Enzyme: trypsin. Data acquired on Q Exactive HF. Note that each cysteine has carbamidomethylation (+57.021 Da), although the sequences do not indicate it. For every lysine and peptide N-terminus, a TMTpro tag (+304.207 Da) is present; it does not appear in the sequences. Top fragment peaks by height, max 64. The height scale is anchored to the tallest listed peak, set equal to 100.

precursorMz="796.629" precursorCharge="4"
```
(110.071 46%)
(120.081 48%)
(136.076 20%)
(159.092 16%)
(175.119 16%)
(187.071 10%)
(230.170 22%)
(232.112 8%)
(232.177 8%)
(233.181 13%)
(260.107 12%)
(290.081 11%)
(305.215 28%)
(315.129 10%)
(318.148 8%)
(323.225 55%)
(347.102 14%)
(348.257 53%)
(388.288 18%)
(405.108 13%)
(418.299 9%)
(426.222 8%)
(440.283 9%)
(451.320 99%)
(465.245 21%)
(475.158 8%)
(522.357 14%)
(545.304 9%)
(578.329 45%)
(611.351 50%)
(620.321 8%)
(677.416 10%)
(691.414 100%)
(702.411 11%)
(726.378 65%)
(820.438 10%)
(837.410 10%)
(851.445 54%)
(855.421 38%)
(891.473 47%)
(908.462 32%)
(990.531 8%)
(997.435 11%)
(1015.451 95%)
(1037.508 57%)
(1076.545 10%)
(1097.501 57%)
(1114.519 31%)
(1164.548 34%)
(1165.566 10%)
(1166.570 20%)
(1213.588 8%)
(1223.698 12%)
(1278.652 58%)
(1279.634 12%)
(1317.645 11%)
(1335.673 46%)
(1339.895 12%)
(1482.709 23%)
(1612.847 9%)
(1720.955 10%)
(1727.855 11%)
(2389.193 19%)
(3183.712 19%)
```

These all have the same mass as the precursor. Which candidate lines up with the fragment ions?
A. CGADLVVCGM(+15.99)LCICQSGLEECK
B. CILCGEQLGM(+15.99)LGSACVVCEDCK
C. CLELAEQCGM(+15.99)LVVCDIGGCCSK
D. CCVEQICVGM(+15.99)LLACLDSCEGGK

Select B (CILCGEQLGM(+15.99)LGSACVVCEDCK).

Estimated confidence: secure, 99%
Marked peaks: 691.414 = b3, 451.320 = y1, 1015.451 = y5, 726.378 = y3, 1278.652 = b8, 1037.508 = b6, 1097.501 = y6-NH3, 851.445 = b4, 611.351 = y2, 1335.673 = b9, 578.329 = b2, 855.421 = y4, 908.462 = b5, 1114.519 = y6, 305.215 = tag ion, 1482.709 = b10, 465.245 = b1, 347.102 = int. CGE, 405.108 = int. CED, 260.107 = int. CV, 290.081 = int. CE, 997.435 = y5-H2O, 187.071 = int. GE, 1165.566 = b7, 315.129 = int. GEQ, 837.410 = y4-H2O, 1213.588 = y7, 318.148 = int. LGM(+15.99), 232.112 = int. CV-CO, 475.158 = int. CGEQ